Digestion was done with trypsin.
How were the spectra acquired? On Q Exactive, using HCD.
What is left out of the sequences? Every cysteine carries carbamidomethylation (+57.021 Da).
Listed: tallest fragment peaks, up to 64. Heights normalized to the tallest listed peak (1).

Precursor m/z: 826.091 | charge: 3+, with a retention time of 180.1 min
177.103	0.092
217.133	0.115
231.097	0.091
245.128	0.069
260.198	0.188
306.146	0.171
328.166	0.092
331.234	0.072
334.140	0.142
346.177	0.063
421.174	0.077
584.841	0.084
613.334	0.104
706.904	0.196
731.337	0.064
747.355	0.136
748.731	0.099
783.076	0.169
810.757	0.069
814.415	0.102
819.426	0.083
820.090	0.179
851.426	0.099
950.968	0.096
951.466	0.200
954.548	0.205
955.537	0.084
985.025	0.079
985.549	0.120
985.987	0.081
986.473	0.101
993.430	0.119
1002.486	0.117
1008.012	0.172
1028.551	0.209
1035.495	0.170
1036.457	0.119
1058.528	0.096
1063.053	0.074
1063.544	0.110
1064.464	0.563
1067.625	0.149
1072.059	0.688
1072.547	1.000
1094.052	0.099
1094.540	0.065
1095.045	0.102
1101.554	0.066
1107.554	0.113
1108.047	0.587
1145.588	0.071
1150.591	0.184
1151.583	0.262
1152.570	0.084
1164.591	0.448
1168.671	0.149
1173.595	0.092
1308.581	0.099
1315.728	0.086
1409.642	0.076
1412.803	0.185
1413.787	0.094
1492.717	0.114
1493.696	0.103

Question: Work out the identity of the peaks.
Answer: 260.198 (y2); 954.548 (y7); 1067.625 (y8); 1168.671 (y9); 584.841 (y9(2+)); 1315.728 (y10); 1412.803 (y11); 706.904 (y11(2+)); 985.025 (y16(2+)); 1028.551 (y17(2+)); 1072.059 (y18(2+)); 1145.588 (y19(2+)); 783.076 (y20(3+)); 334.140 (b3); 421.174 (b4); 993.430 (b9); 1064.464 (b10); 1308.581 (b12); 1409.642 (b13); 1035.495 (b18(2+)); 1063.053 (y18-H2O(2+)); 1063.544 (y18-NH3(2+)); 306.146 (a3); 820.090 (prec-H2O(3+)); 328.166 (PFT-H2O internal); 346.177 (PFT internal)

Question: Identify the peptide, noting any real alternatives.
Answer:
- [+42.0106]-SGFSSEERAAPFTLEYRVFLK (99%)